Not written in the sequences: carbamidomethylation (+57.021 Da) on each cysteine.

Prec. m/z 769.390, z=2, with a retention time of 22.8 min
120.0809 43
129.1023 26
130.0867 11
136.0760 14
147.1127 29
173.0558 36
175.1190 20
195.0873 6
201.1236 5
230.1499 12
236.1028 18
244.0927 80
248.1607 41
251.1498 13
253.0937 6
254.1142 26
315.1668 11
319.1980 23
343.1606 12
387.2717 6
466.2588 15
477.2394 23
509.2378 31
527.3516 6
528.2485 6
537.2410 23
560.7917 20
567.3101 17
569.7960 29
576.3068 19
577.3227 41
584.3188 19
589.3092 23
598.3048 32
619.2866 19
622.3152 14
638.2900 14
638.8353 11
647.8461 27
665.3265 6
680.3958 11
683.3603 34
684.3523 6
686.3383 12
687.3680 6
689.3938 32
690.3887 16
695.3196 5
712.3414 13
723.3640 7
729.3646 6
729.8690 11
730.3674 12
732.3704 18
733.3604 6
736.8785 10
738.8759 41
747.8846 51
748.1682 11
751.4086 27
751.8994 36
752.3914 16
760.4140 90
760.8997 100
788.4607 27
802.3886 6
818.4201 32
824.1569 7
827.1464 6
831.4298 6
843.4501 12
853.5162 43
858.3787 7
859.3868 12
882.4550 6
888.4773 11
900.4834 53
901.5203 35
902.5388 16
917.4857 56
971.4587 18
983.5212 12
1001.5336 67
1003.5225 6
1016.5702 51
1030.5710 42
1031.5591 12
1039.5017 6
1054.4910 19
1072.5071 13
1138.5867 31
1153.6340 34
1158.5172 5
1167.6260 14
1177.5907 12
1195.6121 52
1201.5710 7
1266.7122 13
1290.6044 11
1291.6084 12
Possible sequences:
- [Carbamyl]-EAVGHTGYLTFATK: 99%
PTMs: carbamylation on the N-terminus; Calculated monoisotopic mass: 1536.7573 Da; Intensity explained: 41%; Source protein: tRNA (adenine(58)-N(1))-methyltransferase catalytic subunit TRMT61A (TRMT61A, Q96FX7); Position in protein: 273-286; Organism: Homo sapiens; Observed mass: 1536.765 Da
Assignments:
F immonium: 120.0809
y(1)-H2O: 129.1023
y(1)-NH3: 130.0867
Y immonium: 136.0760
y(1): 147.1127
b(1): 173.0558
int(GH): 195.0873
y(2)-H2O: 230.1499
b(2): 244.0927
y(2): 248.1607
a(3): 315.1668
y(3): 319.1980
b(3): 343.1606
b(5): 537.2410
y(10)-H2O 2+: 560.7917
y(5): 567.3101
y(10) 2+: 569.7960
y(11)-H2O 2+: 589.3092
y(11) 2+: 598.3048
b(6): 638.2900
y(12)-H2O 2+: 638.8353
y(12) 2+: 647.8461
y(6): 680.3958
y(13) 2+: 683.3603
b(8): 858.3787
y(8): 900.4834
b(9): 971.4587
y(9)-H2O: 983.5212
y(9): 1001.5336
b(10)-H2O: 1054.4910
b(10): 1072.5071
y(10): 1138.5867
y(11)-H2O: 1177.5907
y(11): 1195.6121
b(11)-H2O: 1201.5710
b(12): 1290.6044
b(12) 13C: 1291.6084

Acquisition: Sample origin: Homo sapiens. Sample details: run type: fraction series; strain: HEK293; material: cells; fraction: 12. Protein cleavage by trypsin. The fragments were produced by HCD.